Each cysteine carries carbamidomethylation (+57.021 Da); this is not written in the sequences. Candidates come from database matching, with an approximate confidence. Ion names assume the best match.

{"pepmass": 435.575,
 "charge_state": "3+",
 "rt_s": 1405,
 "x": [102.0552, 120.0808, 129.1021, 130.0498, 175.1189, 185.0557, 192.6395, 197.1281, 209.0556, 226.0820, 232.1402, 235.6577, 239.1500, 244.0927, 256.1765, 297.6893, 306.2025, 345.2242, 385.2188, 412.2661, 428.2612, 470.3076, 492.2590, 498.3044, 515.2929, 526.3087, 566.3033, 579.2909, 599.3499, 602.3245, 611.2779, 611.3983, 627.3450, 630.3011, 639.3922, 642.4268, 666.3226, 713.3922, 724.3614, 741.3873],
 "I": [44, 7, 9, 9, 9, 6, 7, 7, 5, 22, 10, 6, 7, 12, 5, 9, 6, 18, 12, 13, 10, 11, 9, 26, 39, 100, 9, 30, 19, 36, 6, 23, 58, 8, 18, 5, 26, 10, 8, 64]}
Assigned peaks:
175.1189 y1
232.1402 y2
345.2242 y3
492.2590 y4
579.2909 y5
666.3226 y6
412.2661 b4
526.3087 b5
639.3922 b6
428.2612 y4-CH4SO
515.2929 y5-CH4SO
602.3245 y6-CH4SO
611.3983 a6
Matches:
1. GRVVNISSM[Oxidation]LGR, 0.99
Modifications: oxidation on M9 | Elemental formula: C53H97N19O17S | Theoretical neutral mass: 1303.7031 Da | Explained intensity: 46% | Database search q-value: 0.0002 | Measured neutral mass: 1303.703 Da | Stretches of unproven order: G1-V4

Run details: The sample was sourced from Homo sapiens. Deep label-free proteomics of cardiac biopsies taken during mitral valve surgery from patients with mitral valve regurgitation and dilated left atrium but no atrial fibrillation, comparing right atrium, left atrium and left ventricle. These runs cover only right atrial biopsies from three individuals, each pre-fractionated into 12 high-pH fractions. Sample details: material: right atrium biopsy; clinical group: mitral valve regurgitation; fraction: 6. The enzyme used for digestion was trypsin. Acquisition details: instrument Q Exactive, fragmentation HCD.